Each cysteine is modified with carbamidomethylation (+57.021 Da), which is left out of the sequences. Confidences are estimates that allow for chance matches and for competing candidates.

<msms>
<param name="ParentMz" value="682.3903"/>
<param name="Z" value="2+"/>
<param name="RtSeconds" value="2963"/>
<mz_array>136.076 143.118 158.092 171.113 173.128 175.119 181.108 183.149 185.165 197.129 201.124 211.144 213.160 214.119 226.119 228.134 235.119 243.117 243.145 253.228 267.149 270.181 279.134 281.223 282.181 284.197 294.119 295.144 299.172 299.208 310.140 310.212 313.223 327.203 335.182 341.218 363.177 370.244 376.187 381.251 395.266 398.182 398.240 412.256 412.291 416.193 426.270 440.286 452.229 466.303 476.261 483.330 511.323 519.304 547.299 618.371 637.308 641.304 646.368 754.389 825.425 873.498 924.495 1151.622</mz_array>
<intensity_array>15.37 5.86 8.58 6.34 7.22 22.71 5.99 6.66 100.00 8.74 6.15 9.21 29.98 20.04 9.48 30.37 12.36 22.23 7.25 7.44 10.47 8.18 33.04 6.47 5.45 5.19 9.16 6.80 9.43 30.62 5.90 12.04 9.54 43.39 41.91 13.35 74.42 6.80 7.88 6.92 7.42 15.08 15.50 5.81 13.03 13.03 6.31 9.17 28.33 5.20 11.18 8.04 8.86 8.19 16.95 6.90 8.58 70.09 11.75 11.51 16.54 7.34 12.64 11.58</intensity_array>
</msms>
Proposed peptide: IVGGLVALPGAHPY
Probability correct: 99%
Modified residues: none; Chemical formula: C65H102N16O16; Precursor error: +0.1 ppm; Share of listed intensity explained: 59%; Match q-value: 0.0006; Source protein: Coagulation factor XII (F12, F7DGR1); Residues: 371-384; Species: Equus caballus; Specificity: one end was not made by the enzyme
Identified fragments:
| m/z | ion |
|---|---|
| 136.076 | immonium Y |
| 185.165 | a2 |
| 213.160 | b2 |
| 214.119 | int(VGG) |
| 226.119 | int(PGA) |
| 228.134 | int(GGL) |
| 270.181 | b3 |
| 279.134 | y2 |
| 282.181 | int(ALP) |
| 284.197 | int(LVA) |
| 299.208 | a4 |
| 327.203 | b4 |
| 341.218 | int(GLVA) |
| 363.177 | int(PGAH) |
| 381.251 | int(VALP) |
| 398.182 | y3-H2O |
| 412.291 | a5 |
| 416.193 | y3 |
| 440.286 | b5 |
| 641.304 | y6 |
| 754.389 | y7 |
| 825.425 | y8 |
| 924.495 | y9 |
| 1151.622 | y12 |

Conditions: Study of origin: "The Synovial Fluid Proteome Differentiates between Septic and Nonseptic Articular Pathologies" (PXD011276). The material is from Equus caballus. Synovial fluid treated with hyaluronidase, low-abundance proteins enriched with ProteoMiner beads, on-bead trypsin digestion with RapiGest; nano-LC C18 2 h gradient, Q Exactive HF positive DDA top12 HCD; Progenesis QI label-free quantification. Sample details: material: synovial fluid; health: osteoarthritis; extract: ProteoMiner low-abundance protein enrichment, on-bead tryptic digest. Protein digestion was performed with trypsin.